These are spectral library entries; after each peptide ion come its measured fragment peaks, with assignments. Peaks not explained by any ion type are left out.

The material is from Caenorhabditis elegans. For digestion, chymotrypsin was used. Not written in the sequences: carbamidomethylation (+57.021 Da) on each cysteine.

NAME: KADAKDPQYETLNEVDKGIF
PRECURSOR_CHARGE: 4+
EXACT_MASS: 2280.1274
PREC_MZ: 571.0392
Peak	m/z	Relative	assignment
1	166.0862	999	y1
2	299.2073	129	int KGI
3	301.1505	143	int DKG
4	315.1660	214	b3
5	343.1626	151	int NEV
6	389.1814	173	int PQY
7	400.2181	121	int VDKG
8	414.2353	366	int DKGI
9	427.7208	174	b8^2
10	464.2877	198	y4
11	579.3143	826	y5
12	611.3151	201	b6-H2O
13	629.3267	344	b6
14	678.3824	583	y6
15	729.3506	153	b13-NH3^2
16	802.3839	355	b14^2
17	807.4273	246	y7
18	854.4376	256	b8
19	921.4620	197	y8
20	1146.5497	434	b10
21	1229.5812	661	b11-H2O
22	1247.5903	660	b11
23	1332.6860	187	a12
24	1360.6814	275	b12
25	1474.7197	238	b13
Est. probability: 0.98